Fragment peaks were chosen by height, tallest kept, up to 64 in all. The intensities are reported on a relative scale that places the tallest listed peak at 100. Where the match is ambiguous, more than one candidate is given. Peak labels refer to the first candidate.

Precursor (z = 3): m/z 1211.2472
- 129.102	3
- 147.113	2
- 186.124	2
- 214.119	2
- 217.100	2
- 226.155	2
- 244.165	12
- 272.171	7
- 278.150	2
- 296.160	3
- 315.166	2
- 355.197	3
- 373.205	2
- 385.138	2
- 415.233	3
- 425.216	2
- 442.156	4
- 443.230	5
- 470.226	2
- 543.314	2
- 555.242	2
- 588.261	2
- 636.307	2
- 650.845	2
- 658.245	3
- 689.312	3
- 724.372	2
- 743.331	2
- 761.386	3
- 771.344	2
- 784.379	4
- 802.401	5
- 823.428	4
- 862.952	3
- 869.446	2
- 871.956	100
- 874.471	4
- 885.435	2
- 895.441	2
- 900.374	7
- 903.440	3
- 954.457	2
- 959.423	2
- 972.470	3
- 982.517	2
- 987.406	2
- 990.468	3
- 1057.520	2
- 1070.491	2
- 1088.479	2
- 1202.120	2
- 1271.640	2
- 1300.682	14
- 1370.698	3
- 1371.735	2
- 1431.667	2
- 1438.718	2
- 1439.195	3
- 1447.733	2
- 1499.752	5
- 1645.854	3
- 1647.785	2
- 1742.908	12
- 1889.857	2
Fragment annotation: 147.113 [y(1) +K] | 244.165 [y(2) +P] | 373.205 [y(3) +E] | 543.314 [y(5) +AV] | 761.386 [y(7) +SM] | 874.471 [y(8) +I] | 1300.682 [y(12)] | 650.845 [y(12)++] | 724.372 [y(13)++ +F] | 1645.854 [y(15) +PT] | 823.428 [y(15)++] | 1742.908 [y(16) +P] | 871.956 [y(16)++] | 214.119 [b(2) +NV] | 315.166 [b(3) +T] | 588.261 [b(6) +TGD] | 689.312 [b(7) +T] | 802.401 [b(8) +I] | 903.440 [b(9) +T] | 990.468 [b(10) +S] | 1889.857 [b(18)] | 129.102 [y(1)-H2O] | 226.155 [y(2)-H2O] | 355.197 [y(3)-H2O] | 862.952 [y(16)-H2O++] | 784.379 [b(8)-H2O] | 885.435 [b(9)-H2O] | 972.470 [b(10)-H2O] | 1070.491 [b(11)-NH3] | 186.124 [a(2)] | 217.100 [internal IC] | 278.150 [internal PPT-H2O] | 296.160 [internal PPT] | 442.156 [internal PDND] | 443.230 [internal PPTF] | 555.242 [internal PDNDI]
Peptide matches:
1) NVTTGDTITSPDNDICLEPPTFPETVISMAVEPK (99%)
PTMs: none
Elemental formula: C157H251N37O57S2
Calculated monoisotopic mass: 3630.7321 Da
Matched intensity: 76%
Bond coverage: 17 of 33
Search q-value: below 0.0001
From protein: Elongation factor G (fusA, B2UMU2)

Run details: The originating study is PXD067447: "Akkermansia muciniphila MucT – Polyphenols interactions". Sample source (organism): Akkermansia muciniphila ATCC BAA-835. Sample details: strain: MucT (ATCC BAA-835); material: cells; medium: basal medium; treatment: vehicle control; time: 12 h. Peptides were generated by digestion with trypsin. The peptide ions were fragmented by HCD; the mass spectrometer was Orbitrap Exploris 480.